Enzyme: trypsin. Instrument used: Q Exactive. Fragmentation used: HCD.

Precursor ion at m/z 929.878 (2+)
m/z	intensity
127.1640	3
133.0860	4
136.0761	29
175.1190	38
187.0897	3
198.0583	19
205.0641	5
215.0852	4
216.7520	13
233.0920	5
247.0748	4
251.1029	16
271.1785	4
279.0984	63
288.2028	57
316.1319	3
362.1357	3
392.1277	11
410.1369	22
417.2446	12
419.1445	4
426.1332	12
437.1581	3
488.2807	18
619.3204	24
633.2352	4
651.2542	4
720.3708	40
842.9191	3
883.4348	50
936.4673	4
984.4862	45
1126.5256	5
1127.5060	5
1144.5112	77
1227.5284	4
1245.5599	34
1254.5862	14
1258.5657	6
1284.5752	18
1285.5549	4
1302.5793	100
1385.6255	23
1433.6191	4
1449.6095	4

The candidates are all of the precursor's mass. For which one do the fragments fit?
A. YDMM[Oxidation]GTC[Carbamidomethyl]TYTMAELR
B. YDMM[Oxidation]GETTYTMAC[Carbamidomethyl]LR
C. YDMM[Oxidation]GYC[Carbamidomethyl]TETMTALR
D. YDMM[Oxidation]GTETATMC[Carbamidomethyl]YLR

Choice A (YDMM[Oxidation]GTC[Carbamidomethyl]TYTMAELR). The matched b and y ions number 14 for A, 7 for B, 7 for C and 8 for D.

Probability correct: 95%
Labelled peaks: 136.0761 Imm-Y, 175.1190 y1, 205.0641 internal M[Oxidation]G, 247.0748 internal DM, 251.1029 a2, 271.1785 y2-NH3, 279.0984 b2, 288.2028 y2, 392.1277 b3-H2O, 410.1369 b3, 417.2446 y3, 488.2807 y4, 619.3204 y5, 720.3708 y6, 883.4348 y7, 984.4862 y8, 1144.5112 y9, 1245.5599 y10, 1284.5752 y11-H2O, 1285.5549 y11-NH3, 1302.5793 y11, 1385.6255 y12-CH4SO, 1449.6095 y12